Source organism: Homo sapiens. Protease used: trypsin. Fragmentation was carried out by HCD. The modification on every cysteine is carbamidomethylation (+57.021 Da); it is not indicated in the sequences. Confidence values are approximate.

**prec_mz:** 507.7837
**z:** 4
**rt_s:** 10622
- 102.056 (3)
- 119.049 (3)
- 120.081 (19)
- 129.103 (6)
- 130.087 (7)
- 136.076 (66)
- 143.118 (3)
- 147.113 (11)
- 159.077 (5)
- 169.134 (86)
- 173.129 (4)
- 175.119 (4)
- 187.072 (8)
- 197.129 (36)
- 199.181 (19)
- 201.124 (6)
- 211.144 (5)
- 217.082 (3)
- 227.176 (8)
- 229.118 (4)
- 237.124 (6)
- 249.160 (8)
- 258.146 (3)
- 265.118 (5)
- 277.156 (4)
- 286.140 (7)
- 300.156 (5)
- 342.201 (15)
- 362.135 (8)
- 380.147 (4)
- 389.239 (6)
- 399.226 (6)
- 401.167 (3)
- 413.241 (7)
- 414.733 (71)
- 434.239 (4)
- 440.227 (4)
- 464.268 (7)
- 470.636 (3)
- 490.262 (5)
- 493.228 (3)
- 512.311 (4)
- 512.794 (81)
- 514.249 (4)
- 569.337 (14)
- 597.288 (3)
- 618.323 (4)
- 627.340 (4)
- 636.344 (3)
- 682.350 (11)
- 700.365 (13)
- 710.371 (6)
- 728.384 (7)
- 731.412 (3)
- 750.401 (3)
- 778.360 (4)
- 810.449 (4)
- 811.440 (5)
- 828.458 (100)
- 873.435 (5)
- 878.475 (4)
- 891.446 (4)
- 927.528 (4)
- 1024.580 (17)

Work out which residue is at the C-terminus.
Residue: lysine (K).

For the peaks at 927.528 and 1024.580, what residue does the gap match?
The separation is 97.052, consistent with proline (P) at residue mass 97.053.

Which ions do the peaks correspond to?
147.113: y1 | 389.239: y3 | 731.412: y6 | 828.458: y7 | 414.733: y7²⁺ | 927.528: y8 | 464.268: y8²⁺ | 1024.580: y9 | 512.794: y9²⁺ | 569.337: y10²⁺ | 227.176: b2 | 342.201: b3 | 413.241: b4 | 512.311: b5 | 627.340: b6 | 728.384: b7 | 891.446: b8 | 129.103: y1-H2O | 130.087: y1-NH3 | 258.146: y2-H2O | 810.449: y7-H2O | 811.440: y7-NH3 | 710.371: b7-H2O | 873.435: b8-H2O | 199.181: a2 | 159.077: int(DA-CO) | 169.134: int(PV-CO) | 187.072: int(DA) | 197.129: int(PV) | 201.124: int(LD-CO) | 211.144: int(IP) | 217.082: int(DT) | 229.118: int(LD) | 237.124: int(TY-CO) | 249.160: int(YI-CO) | 265.118: int(TY) | 277.156: int(YI) | 286.140: int(DAV) | 300.156: int(LDA) | 362.135: int(DTY-H2O) | 380.147: int(DTY) | 399.226: int(LDAV) | 401.167: int(DAVD) | 440.227: int(PARD) | 493.228: int(DTYI) | 636.344: int(PVPARD) | 682.350: int(PARDLE) | 102.056: E immonium | 136.076: Y immonium

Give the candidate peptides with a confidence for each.
LLDAVDTYIPVPARDLEK [very high, 99%]

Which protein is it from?
Elongation factor Tu, mitochondrial (TUFM, P49411), residues 242 to 259.

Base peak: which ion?
Peak at m/z 828.458, assigned y7: the last 7 residues (PARDLEK), charge 1+.

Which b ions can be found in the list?
b2, b3, b4, b5, b6, b7 and b8.